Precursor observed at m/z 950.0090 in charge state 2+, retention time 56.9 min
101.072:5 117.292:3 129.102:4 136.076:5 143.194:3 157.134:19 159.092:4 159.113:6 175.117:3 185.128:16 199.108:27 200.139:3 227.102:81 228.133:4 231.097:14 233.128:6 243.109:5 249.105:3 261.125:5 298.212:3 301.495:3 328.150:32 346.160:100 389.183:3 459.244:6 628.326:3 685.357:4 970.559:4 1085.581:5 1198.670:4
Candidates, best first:
1) AILNDTKLTDINQLPET [0.99]
Formula: C82H139N21O30
Calculated monoisotopic mass: 1897.9997 Da
Mass error: +2.0 ppm
Bonds covered: 9 of 16
Taxon: Homo sapiens
Order not shown by the fragments: A1-I2, N4-T6, K7-T9, N12-Q13, E16-T17
Labelled peaks:
- Imm-Q, 101.072
- a_2, 157.134
- b_2, 185.128
- internal PE-CO, 199.108
- internal LN-CO, 200.139
- internal PE, 227.102
- internal LN, 228.133
- y_2-H2O, 231.097
- internal NQ, 243.109
- y_2, 249.105
- b_3, 298.212
- y_3-H2O, 328.150
- y_3, 346.160
- y_4, 459.244
- b_6, 628.326
- b_9, 970.559
- b_10, 1085.581
- b_11, 1198.670

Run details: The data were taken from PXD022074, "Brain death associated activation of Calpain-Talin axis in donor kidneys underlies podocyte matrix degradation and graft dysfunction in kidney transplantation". Source organism: Homo sapiens. Sample details: run type: fraction series; material: kidney cortex biopsy, pooled; fraction: gel slice 07. Digestion of the proteins employed trypsin. For these measurements the instrument was Q Exactive HF.